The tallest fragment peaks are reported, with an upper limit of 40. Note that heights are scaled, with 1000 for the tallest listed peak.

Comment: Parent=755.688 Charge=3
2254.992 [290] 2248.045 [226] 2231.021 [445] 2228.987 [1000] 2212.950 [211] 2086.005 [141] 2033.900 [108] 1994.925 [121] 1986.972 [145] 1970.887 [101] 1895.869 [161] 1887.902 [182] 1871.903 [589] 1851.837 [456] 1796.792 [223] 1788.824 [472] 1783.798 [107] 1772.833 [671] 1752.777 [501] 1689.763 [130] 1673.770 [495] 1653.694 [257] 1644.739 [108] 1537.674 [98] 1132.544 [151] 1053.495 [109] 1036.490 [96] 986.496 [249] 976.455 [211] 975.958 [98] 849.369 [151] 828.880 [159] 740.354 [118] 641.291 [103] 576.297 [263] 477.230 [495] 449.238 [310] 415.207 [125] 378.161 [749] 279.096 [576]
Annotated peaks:
| m/z | ion |
|---|---|
| 415.21 | y3 +HMK |
| 1689.76 | y14 |
| 1788.82 | y15 +V |
| 1887.90 | y16 +V |
| 1986.97 | y17 +V |
| 279.10 | b2 +YD |
| 378.16 | b3 +V |
| 477.23 | b4 +V |
| 576.30 | b5 +V |
| 1970.89 | b17-NH3 |
| 449.24 | a4 |
Match: YDVVVNANQNP(ox)GTYWIHMK - 0.65; or YDVVVNANQNPGTYW(ox)IHMK - 0.15; or YDVVVNANQNPGTYWIHM(ox)K - 0.10
Protein: Laccase BP76 (A0A0S3AND7)
Location: 332-350
Neutral mass: 2264.042 Da

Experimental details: Species of origin: Neocapritermes taracua. Conditions of this sample: material: purified blue laccase BP76 protein; extract: LysC and trypsin digest. Protease for the digest: trypsin. MS/MS acquired on timsTOF SCP.